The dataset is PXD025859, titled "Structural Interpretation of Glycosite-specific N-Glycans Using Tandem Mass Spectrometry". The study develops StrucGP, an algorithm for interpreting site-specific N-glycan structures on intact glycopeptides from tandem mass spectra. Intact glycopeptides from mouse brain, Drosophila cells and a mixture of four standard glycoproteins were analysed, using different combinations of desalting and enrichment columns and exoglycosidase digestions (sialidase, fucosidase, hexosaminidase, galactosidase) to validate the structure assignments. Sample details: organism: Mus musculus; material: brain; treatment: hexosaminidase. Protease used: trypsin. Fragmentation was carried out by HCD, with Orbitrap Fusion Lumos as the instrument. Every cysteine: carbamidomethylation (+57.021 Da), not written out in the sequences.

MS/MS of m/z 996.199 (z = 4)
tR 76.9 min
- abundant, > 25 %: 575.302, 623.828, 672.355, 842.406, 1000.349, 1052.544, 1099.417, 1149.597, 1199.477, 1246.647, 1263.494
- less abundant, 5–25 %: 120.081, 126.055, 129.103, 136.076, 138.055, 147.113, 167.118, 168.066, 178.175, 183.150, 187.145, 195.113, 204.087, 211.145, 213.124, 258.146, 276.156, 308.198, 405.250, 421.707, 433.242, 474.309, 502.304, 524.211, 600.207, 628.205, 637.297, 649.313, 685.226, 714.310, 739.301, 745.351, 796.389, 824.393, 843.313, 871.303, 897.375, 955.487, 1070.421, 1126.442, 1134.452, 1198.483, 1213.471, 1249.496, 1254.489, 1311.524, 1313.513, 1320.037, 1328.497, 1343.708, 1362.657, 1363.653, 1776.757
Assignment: DDMEHGWEVVDSNDSASQHQEELPPPPLPPGWEEK - high, 99%
Chemical formula: C173H249N45O62S; Theoretical neutral mass: 3980.7435 Da; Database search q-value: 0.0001; Measured neutral mass: 3980.767 Da; Residues the ladder does not order: D1-H5, S12-H19, P30-E33
Fragment annotation: 129.103 is y1-H2O | 147.113 is y1 | 167.118 is PP-CO internal | 183.150 is LP-CO internal | 195.113 is PP internal | 211.145 is LP internal | 258.146 is y2-H2O | 276.156 is y2 | 308.198 is LPP internal | 405.250 is LPPP internal | 421.707 is y7++ | 502.304 is PPPPL internal | 524.211 is HQEE internal | 575.302 is y10++ | 600.207 is a5 | 623.828 is y11++ | 628.205 is b5 | 672.355 is y12++ | 685.226 is b6 | 745.351 is y6 | 824.393 is y7-H2O | 842.406 is y7 | 843.313 is a7 | 871.303 is b7 | 955.487 is y8 | 1000.349 is b8 | 1052.544 is y9 | 1070.421 is b19++ | 1099.417 is b9 | 1134.452 is b20++ | 1149.597 is y10 | 1198.483 is b10 | 1246.647 is y11 | 1254.489 is b22-H2O++ | 1263.494 is b22++ | 1311.524 is b23-NH3++ | 1313.513 is b11 | 1320.037 is b23++ | 1343.708 is y12